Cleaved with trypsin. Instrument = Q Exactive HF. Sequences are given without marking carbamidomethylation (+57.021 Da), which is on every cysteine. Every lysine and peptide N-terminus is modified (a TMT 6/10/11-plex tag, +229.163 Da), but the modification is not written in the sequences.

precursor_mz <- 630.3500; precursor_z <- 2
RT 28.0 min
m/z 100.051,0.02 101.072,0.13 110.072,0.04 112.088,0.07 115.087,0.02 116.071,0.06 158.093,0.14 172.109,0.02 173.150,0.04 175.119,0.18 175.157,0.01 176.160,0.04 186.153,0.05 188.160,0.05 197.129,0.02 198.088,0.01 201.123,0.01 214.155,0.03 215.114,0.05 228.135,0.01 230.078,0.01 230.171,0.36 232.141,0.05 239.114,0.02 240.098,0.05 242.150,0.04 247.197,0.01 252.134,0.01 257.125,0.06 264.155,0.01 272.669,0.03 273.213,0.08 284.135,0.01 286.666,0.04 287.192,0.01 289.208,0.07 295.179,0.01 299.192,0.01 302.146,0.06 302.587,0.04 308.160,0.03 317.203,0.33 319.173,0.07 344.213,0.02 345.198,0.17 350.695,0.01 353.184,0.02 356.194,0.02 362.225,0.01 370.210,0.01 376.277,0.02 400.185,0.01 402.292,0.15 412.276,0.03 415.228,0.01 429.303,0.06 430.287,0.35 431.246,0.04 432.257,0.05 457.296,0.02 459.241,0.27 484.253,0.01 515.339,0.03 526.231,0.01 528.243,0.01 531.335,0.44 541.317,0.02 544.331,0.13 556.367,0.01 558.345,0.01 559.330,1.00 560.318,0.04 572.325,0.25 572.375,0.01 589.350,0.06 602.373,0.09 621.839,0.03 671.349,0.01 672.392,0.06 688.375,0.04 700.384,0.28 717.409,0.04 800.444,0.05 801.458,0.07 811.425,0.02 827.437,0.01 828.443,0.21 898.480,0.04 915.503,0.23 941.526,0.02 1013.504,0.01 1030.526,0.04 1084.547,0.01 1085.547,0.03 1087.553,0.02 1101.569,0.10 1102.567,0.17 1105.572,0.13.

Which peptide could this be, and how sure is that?
DNLQQISGR, probability 99%

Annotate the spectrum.
* 101.072 = Imm-Q
* 112.088 = Imm-R-17
* 158.093 = y1-17
* 175.119 = y1
* 215.114 = y2-17
* 230.171 = tag ion
* 232.141 = y2
* 302.146 = y3-17
* 317.203 = a1
* 319.173 = y3
* 345.198 = b1
* 356.194 = int(NLQ)
* 370.210 = int(LQQ)
* 415.228 = y4-17
* 431.246 = a2
* 432.257 = y4
* 459.241 = b2
* 484.253 = int(NLQQ)
* 544.331 = a3
* 560.318 = y5
* 572.325 = b3
* 621.839 = precursor-17^2+
* 671.349 = y6-17
* 672.392 = a4
* 688.375 = y6
* 700.384 = b4
* 800.444 = a5
* 801.458 = y7
* 828.443 = b5
* 898.480 = y8-17
* 915.503 = y8
* 941.526 = b6